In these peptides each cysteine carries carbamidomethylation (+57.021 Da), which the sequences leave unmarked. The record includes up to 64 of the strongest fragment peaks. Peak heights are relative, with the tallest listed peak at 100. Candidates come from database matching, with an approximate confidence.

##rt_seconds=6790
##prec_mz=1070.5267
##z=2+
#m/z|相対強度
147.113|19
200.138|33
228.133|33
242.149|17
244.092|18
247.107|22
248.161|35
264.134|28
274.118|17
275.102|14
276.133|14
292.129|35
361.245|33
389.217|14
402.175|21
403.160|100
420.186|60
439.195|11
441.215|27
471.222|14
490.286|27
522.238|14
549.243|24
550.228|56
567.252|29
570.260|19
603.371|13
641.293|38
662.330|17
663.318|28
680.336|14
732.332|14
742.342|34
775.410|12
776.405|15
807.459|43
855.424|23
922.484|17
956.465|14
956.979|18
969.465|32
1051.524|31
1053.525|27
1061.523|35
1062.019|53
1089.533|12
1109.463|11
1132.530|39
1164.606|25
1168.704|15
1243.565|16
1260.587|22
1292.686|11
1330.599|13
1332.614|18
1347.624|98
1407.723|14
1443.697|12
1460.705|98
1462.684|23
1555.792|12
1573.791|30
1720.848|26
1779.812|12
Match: none found

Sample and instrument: The sample under study is from Bacillus atrophaeus ATCC 9372. Sample details: strain: ATCC 9372; material: spores; extract: SDS-PAGE single band, trypsin digest. Protein cleavage by trypsin. Note that the instrument was Q Exactive HF.